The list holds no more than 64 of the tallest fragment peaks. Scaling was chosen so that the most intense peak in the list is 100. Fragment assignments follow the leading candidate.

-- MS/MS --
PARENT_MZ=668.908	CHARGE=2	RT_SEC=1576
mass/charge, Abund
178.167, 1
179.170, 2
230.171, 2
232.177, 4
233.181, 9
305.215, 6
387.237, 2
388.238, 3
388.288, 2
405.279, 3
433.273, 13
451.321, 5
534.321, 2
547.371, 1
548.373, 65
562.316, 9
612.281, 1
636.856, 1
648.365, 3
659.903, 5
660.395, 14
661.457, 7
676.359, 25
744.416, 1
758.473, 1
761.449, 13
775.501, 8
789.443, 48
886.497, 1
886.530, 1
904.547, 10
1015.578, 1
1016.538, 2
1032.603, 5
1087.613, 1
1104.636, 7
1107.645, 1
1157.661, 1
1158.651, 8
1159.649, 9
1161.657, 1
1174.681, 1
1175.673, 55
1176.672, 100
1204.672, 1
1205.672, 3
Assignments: 305.215 = tag ion, 405.279 = a2, 433.273 = b2, 451.321 = y1, 548.373 = y2, 648.365 = a4, 659.903 = prec-H2O^2+, 660.395 = prec-NH3^2+, 661.457 = y3, 676.359 = b4, 761.449 = a5, 789.443 = b5, 886.497 = b6, 886.530 = y5-H2O, 904.547 = y5
Peptide call: [+304.2071]-AGDQIPK[+304.2071], probability 80%
Measured neutral mass: 1335.801 Da

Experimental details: The sample originates from Mus musculus. Sample conditions: extract: streptavidin-enriched biotinylated proteins; fraction: fraction 5. Protease for the digest: trypsin. The fragmentation method was HCD.